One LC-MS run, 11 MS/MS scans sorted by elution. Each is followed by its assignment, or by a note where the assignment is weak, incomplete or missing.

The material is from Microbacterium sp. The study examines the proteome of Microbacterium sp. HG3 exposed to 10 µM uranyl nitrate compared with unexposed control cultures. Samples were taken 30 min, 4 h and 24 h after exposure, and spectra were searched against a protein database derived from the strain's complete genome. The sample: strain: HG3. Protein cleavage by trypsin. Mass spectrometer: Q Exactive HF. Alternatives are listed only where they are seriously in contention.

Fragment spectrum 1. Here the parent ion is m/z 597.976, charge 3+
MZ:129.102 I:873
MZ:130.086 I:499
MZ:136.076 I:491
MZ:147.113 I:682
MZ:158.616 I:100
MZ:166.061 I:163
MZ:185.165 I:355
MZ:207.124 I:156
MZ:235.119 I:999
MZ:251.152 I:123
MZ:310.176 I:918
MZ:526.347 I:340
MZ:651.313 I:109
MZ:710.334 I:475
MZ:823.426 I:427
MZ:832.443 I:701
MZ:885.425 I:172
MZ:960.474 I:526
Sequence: VLGGRDPHHIAEAEYK, strong
Chemical formula: C79H122N24O24
Order not fixed by the main ion series: V1-H8, A11-E14
Annotated peaks:
y1-H2O: 129.102
y1-NH3: 130.086
imm Y: 136.076
y1: 147.113
a2: 185.165
PH-CO internal: 207.124
PH internal: 235.119
HI internal: 251.152
y2: 310.176
y6: 710.334
y7: 823.426
b8: 832.443
y8: 960.474

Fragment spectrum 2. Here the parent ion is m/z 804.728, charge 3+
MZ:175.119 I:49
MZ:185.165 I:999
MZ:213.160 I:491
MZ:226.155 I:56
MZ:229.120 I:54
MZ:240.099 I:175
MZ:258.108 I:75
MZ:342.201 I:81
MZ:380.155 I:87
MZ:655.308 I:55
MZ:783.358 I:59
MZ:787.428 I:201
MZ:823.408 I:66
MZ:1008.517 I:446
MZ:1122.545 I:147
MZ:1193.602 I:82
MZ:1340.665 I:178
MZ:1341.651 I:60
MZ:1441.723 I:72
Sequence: IVEQGTVDETFANPKQEYTSR, very strong
Chemical formula: C104H162N28O38
Order not fixed by the main ion series: I1-V2, Q4-E9, P14-K15, E17-S20
Annotated peaks:
y1: 175.119
a2: 185.165
b2: 213.160
PK internal: 226.155
VE internal: 229.120
EQ-H2O internal: 240.099
EQ internal: 258.108
b3: 342.201
y5: 655.308
y6: 783.358
y8: 1008.517
y9: 1122.545
y10: 1193.602
y11: 1340.665
y12: 1441.723

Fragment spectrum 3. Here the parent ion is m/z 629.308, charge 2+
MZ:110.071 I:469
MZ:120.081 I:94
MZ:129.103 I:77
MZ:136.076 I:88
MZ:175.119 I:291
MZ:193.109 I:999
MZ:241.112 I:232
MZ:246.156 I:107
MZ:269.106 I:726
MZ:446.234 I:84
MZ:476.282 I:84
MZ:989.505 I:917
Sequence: HMPFGPDSLTR, strong
Chemical formula: C55H84N16O16S
Order not fixed by the main ion series: H1-M2, P3-D7, S8-T10
Annotated peaks:
imm H: 110.071
imm F: 120.081
y1: 175.119
a2: 241.112
b2: 269.106
y4: 476.282
y9: 989.505

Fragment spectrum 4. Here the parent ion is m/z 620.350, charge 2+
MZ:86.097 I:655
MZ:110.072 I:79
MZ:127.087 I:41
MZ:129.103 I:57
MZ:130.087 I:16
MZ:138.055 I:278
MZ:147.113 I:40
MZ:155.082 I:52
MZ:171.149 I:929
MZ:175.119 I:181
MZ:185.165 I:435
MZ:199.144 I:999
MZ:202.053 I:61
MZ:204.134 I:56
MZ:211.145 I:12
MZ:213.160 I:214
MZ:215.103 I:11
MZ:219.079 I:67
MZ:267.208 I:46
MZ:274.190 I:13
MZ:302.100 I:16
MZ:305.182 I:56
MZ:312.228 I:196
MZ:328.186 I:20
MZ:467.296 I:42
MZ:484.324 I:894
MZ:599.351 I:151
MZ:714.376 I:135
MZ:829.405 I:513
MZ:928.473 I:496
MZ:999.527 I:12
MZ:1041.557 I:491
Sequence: VVIVDDDPLVR, very strong
Chemical formula: C55H94N14O18
Order not fixed by the main ion series: P8-L9
Annotated peaks:
imm L/I: 86.097
a2: 171.149
y1: 175.119
VI-CO internal: 185.165
b2: 199.144
PL internal: 211.145
VI internal: 213.160
VD internal: 215.103
y2: 274.190
b3: 312.228
IVD internal: 328.186
y4-NH3: 467.296
y4: 484.324
y5: 599.351
y6: 714.376
y7: 829.405
y8: 928.473
y9: 1041.557

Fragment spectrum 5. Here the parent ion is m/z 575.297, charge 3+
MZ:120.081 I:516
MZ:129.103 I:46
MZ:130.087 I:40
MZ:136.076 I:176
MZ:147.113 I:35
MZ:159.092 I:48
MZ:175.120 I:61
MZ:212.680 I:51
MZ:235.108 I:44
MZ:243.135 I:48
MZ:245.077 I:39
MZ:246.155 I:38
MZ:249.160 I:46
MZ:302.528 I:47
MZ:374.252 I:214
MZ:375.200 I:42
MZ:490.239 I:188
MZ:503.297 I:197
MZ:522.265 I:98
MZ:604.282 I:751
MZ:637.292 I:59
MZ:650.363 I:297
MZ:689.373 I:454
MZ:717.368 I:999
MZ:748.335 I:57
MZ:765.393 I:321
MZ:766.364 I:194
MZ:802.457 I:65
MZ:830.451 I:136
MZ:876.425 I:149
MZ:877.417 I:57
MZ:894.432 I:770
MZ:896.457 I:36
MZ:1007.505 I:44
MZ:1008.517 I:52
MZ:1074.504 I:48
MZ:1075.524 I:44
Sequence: FRADNLIEDFEARK, very strong
Chemical formula: C76H118N22O24
Order not fixed by the main ion series: F1-D4, A12-R13
Annotated peaks:
imm F: 120.081
y1-H2O: 129.103
y1-NH3: 130.087
y1: 147.113
IE internal: 243.135
ED internal: 245.077
y3: 374.252
b4: 490.239
y4: 503.297
b5: 604.282
y5: 650.363
a6: 689.373
b6: 717.368
y6: 765.393
a7: 802.457
b7: 830.451
y7-H2O: 876.425
y7-NH3: 877.417
y7: 894.432
y8: 1007.505
y8 isotope: 1008.517

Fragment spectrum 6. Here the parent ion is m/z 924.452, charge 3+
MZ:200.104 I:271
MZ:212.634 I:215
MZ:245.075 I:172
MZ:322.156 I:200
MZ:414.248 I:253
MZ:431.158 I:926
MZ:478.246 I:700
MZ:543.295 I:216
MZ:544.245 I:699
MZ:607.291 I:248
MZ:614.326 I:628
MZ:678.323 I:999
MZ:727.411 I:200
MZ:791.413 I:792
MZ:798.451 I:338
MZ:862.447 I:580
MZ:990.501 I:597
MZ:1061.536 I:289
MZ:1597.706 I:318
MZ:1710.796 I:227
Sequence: DEWLISSAHDLSEGGLAQALAEGVM[+15.9949]R, strong
Chemical formula: C118H187N33O42S
Order not fixed by the main ion series: D1-E2, I5-G15, G23-V24, M25-R26
Annotated peaks:
AQ internal: 200.104
b2: 245.075
y2: 322.156
y4-CH4SO: 414.248
b3: 431.158
y4: 478.246
b4: 544.245
y5: 607.291
y6-CH4SO: 614.326
y6: 678.323
y7-CH4SO: 727.411
y7: 791.413
y8-CH4SO: 798.451
y8: 862.447
y9: 990.501
y10: 1061.536
b15: 1597.706
b16: 1710.796

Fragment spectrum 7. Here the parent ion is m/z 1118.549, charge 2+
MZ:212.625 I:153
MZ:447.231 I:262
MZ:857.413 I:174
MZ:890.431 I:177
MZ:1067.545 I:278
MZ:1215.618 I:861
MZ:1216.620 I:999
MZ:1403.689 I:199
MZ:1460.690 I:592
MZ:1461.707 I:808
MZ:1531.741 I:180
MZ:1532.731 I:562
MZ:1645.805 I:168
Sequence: IMEFALAGGMPC[+57.0215]IGILDSGGAR, weak; IMEFAIAGGMPC[+57.0215]IGILDSGGAR, weak
Annotated peaks under the best match:
y5: 447.231
b9: 890.431
y12: 1215.618
y12 isotope: 1216.620
y14: 1403.689
y15: 1460.690
y16: 1531.741

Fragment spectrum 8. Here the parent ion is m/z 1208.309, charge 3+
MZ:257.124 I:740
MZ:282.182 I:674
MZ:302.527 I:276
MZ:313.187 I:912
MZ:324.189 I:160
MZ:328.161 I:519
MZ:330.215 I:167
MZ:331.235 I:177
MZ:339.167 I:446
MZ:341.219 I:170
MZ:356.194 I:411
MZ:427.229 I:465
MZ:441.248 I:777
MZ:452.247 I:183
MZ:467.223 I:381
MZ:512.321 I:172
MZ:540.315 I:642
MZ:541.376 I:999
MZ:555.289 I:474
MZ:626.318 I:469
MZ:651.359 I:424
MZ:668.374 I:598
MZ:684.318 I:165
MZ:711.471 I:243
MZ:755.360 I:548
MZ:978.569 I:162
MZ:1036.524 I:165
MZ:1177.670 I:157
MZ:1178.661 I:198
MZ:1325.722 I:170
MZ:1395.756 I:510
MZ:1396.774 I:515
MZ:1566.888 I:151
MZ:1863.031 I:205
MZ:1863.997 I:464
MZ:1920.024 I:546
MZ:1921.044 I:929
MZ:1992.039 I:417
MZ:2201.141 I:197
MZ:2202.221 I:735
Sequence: IAQQVGAPLAAGTDEPLAGPAEAVAFAEEHGLPIAIK, strong
Chemical formula: C163H260N42O51
Order not fixed by the main ion series: I1-Q3, G6-A7, P8-T13, D14-A18, P20-V24, A25-F26, A27-H30, G31-L32, P33-I34, A35-K37
Annotated peaks:
APL internal: 282.182
b3: 313.187
AQQ internal: 328.161
y3: 331.235
QQV internal: 356.194
AQQV internal: 427.229
b4: 441.248
a5: 512.321
b5: 540.315
y5: 541.376
b7-NH3: 651.359
b7: 668.374
y7: 711.471
y11: 1177.670
b13: 1178.661
y13: 1395.756
y18: 1863.031
y19: 1920.024

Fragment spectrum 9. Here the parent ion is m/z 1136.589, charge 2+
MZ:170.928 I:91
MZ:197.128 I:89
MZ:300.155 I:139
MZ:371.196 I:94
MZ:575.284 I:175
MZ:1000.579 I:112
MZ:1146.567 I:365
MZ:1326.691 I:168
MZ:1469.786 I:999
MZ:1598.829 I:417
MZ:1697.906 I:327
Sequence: DALAGFVEPLIAASEEEVKAGR, strong
Chemical formula: C100H162N26O34
Order not fixed by the main ion series: D1-L3, G5-F6, P9-I11, A12-R22
Annotated peaks:
b3: 300.155
b4: 371.196
b6: 575.284
y11: 1146.567
y14: 1469.786
y15: 1598.829
y16: 1697.906

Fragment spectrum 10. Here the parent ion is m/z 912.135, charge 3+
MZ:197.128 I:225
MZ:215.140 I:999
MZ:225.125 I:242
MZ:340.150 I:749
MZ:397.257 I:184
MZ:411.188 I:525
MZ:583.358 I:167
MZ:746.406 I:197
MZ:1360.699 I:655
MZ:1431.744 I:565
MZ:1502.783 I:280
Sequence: ELDAFLAETLEAATADDVLYSVHLK, strong
Chemical formula: C123H192N28O42
Order not fixed by the main ion series: E1-E11, T14-L19, S21-V22, H23-K25
Annotated peaks:
a2: 215.140
b2-H2O: 225.125
b3-H2O: 340.150
y3: 397.257
b4-H2O: 411.188
y5: 583.358
y6: 746.406
y12: 1360.699
y13: 1431.744
y14: 1502.783

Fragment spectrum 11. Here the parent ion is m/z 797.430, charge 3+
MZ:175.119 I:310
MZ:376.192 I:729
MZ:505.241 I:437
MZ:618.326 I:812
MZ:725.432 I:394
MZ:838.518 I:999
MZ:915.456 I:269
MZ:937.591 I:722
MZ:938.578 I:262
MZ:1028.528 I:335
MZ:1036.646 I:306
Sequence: LRDIGGIIVVDFIDM[+15.9949]VLESNR, strong
Chemical formula: C105H176N28O33S
Order not fixed by the main ion series: L1-I7, D11-V16, S19-N20
Annotated peaks:
y1: 175.119
y3: 376.192
y4: 505.241
y5: 618.326
b7: 725.432
b8: 838.518
y8-CH4SO: 915.456
b9: 937.591
b10: 1036.646